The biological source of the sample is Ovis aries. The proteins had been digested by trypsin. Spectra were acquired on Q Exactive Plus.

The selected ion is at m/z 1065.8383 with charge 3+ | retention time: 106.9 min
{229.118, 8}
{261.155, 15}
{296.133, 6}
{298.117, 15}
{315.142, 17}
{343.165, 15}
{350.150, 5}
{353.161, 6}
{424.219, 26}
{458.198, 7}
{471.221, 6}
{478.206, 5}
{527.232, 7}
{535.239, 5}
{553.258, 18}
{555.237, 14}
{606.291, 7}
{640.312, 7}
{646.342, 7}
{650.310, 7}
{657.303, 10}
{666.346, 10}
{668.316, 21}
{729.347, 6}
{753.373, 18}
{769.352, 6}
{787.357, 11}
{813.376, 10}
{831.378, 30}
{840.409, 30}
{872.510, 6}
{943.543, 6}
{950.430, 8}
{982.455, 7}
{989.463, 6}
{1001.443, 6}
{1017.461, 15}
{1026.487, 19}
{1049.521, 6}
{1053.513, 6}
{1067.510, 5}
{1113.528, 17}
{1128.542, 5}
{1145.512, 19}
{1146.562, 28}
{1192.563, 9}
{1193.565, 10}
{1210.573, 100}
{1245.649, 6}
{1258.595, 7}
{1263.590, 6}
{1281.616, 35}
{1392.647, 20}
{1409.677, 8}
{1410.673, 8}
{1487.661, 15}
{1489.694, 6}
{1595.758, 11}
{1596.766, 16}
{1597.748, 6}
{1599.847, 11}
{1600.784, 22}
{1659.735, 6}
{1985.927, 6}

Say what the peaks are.
mz,ion
229.118,internal-DI
261.155,y3
296.133,b3
315.142,internal-WQ
350.150,internal-YW
424.219,y4
471.221,internal-QLND
478.206,internal-YWQ
553.258,y5
555.237,b6
650.310,b7-H2O
666.346,y6
668.316,b7
753.373,y7
813.376,b8-H2O
831.378,b8
840.409,y8
989.463,a9
1017.461,b9
1026.487,y9
1113.528,y10
1145.512,b10
1192.563,y11-H2O
1193.565,y11-NH3
1210.573,y11
1258.595,b11
1263.590,y12-H2O
1281.616,y12
1392.647,y13-NH3
1409.677,y13
1410.673,y13 M+1
1487.661,b13
1595.758,y14
1596.766,y14 M+1
1600.784,b14
1985.927,b17

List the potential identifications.
GHTMGALYWQLNDIWQAPSWSSLEYGGK (secure, 99%)

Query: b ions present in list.
b3, b6, b7, b8, b9, b10, b11, b13, b14 and b17.